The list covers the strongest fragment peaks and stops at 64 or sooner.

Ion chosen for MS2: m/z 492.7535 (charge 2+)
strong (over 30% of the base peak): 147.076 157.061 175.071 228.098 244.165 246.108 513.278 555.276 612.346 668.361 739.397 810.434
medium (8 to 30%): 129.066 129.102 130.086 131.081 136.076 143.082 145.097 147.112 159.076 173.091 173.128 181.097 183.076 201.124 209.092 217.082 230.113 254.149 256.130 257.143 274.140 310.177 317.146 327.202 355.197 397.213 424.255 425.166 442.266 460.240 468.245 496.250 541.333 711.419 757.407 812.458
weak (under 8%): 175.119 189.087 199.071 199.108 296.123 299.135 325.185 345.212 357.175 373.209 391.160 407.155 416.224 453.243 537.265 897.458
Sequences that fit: {"SSAALSASYK": 0.99}
Chemical formula: C42H69N11O16; Calculated monoisotopic mass: 983.4924 Da; Mass error: +0.1 ppm; Bond coverage: 7 of 9; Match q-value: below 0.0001; Organism: Homo sapiens; Observed mass: 983.492 Da; Termini: one end was not made by the enzyme
Fragment ions: {"147.112": "y1", "310.177": "y2", "468.245": "y4", "555.276": "y5", "668.361": "y6", "739.397": "y7", "810.434": "y8", "175.071": "b2", "246.108": "b3", "317.146": "b4", "129.102": "y1-H2O", "130.086": "y1-NH3", "537.265": "y5-H2O", "157.061": "b2-H2O", "228.098": "b3-H2O", "299.135": "b4-H2O", "147.076": "a2", "131.081": "int. SA-CO", "143.082": "int. AA", "159.076": "int. SA", "173.128": "int. LS-CO", "201.124": "int. LS", "230.113": "int. SAA", "136.076": "imm(Y)"}

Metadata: Derived from Homo sapiens. Recorded for this sample: material: L-PRF conditioned medium; extract: conditioned medium, 3 kDa ultrafiltration. Digestion: trypsin. Mass spectrometer: LTQ Orbitrap Elite. Fragmentation method: HCD.